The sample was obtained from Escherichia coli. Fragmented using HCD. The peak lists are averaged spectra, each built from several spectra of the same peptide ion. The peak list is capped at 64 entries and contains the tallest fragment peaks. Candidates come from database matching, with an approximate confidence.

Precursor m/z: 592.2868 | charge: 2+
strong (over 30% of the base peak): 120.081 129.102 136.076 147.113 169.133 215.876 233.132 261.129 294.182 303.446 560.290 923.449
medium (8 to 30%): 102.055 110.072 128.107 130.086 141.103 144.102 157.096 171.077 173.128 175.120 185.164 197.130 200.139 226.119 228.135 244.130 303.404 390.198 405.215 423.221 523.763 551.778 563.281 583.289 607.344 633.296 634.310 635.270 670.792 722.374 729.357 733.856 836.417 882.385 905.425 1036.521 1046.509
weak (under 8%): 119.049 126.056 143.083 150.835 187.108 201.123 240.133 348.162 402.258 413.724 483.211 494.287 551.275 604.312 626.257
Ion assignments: y1 +K at 147.113; y2 +F at 294.182; y3 +E at 423.221; y5 +AL at 607.344; y6 +D at 722.374; y7 +N at 836.417; y8 +S at 923.449; y9 +L at 1036.521; b2 +M(+15.99)L at 261.129; b3 +S at 348.162; y1-H2O at 129.102; y1-NH3 at 130.086; y3-H2O at 405.215; y8-H2O at 905.425; b2-CH4SO at 197.130; a2 at 233.132; prec-CH4SO^2 at 560.290; prec-H2O^2 at 583.289; internal LEF at 390.198; imm E at 102.055; imm F at 120.081
Leading candidate: M(+15.99)LSNDALEFK (confidence 0.99)
Modified residues: oxidation on M1; Elemental formula: C51H82N12O18S; Calculated mass: 1182.5591 Da; Bonds covered: 8 of 9; Order not fixed by the main ion series: A6-L7